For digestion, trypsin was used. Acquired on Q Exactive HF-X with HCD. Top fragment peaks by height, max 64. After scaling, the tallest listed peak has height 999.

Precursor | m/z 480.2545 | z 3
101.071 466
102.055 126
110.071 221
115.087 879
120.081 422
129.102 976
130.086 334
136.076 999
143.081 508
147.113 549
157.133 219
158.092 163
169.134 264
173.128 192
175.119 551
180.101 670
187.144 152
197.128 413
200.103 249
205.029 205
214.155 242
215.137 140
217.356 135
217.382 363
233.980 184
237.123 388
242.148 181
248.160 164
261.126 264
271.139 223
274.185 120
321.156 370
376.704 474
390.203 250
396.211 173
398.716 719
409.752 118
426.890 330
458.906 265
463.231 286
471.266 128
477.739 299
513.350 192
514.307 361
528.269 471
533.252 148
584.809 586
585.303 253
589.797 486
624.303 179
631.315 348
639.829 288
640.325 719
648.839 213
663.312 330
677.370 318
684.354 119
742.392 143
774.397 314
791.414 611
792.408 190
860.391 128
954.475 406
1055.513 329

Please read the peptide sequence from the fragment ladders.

A neutral mass of 1437.742 Da follows from the precursor at m/z 480.2545 with charge 3+.

y ladder, read from the C-terminal end, beginning with water plus a proton (19.018):
y1 147.113: +128.095 = K
y ion 514.307: +367.194 = a gap, not read here
y ion 677.370: +163.063 = Y
y ion 791.414: +114.044 = N
y ion 954.475: +163.061 = Y
y ion 1055.513: +101.038 = T
How far from the last y ion to MH+? 383.24 = a gap, not read here

From the N-terminus, the b series, with one proton (1.007) as its origin:
b2 143.081: +142.074 = tentatively A + A
b3 271.139: +128.058 = Q

From b 271.139, y 1055.513 and the neutral mass: 113.10 = L/I

Reading, N- to C-terminus: <142.074>QLTYNY<367.194>K (unresolved stretches are given as masses). Read L as L or I.

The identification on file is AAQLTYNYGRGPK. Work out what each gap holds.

- AA: calculated 142.074, observed 142.074
- GRGP: calculated 367.197, observed 367.194
The peptide's calculated mass is 1437.736 Da.

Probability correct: 0.99
Fragment ions: Q immonium at 101.071, a2 at 115.087, y1-H2O at 129.102, y1-NH3 at 130.086, Y immonium at 136.076, b2 at 143.081, y1 at 147.113, internal-LT-CO at 187.144, internal-LT-H2O at 197.128, internal-AQ at 200.103, internal-QL-CO at 214.155, internal-LT at 215.137, internal-QL at 242.148, b3 at 271.139, y7++ at 396.211, y8++ at 477.739, y5 at 514.307, y9++ at 528.269, y10++ at 584.809, b6-NH3 at 631.315, y11-H2O++ at 639.829, y11-NH3++ at 640.325, y11++ at 648.839, y6 at 677.370, y12++ at 684.354, y7-NH3 at 774.397, y7 at 791.414, y8 at 954.475, y9 at 1055.513